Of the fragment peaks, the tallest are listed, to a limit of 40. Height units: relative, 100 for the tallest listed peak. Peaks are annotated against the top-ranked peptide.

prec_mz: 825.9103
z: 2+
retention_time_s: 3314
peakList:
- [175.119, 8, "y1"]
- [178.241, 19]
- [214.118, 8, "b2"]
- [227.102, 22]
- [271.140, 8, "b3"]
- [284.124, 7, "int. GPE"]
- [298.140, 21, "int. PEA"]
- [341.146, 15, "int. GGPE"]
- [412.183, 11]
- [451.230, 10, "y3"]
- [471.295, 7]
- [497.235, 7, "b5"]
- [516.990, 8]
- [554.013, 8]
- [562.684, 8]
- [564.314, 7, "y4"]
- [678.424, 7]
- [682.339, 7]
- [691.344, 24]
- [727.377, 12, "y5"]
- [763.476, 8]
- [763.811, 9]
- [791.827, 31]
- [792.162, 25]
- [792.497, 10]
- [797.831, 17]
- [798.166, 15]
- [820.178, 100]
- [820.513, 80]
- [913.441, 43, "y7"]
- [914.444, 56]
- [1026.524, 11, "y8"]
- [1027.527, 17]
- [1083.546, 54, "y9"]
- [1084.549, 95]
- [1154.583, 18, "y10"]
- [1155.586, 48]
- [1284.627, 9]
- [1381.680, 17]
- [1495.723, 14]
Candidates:
- [Carbamyl]-LGGPEAGLGEYLFER, 85%
- other, 15%
Modifications: carbamylation on the N-terminus
Calculated monoisotopic mass: 1649.8049 Da
Intensity explained: 25%
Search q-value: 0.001
Protein match: Ferritin light chain (FTL, P02792)
Organism: Homo sapiens
Residues whose order the peaks leave open: L1-G2, P4-E5, G9-E10, F13-E14

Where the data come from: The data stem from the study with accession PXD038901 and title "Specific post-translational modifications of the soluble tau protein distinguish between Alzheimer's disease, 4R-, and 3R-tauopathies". Sample origin: Homo sapiens. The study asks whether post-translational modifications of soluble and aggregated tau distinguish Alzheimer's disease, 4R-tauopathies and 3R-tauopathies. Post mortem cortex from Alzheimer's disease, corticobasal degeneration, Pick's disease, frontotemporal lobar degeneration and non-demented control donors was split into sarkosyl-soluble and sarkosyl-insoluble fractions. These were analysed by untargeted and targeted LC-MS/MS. Recorded for this sample: material: post mortem brain cortex. Digestion of the proteins employed trypsin. Instrument = Orbitrap Fusion Lumos; fragmentation = HCD.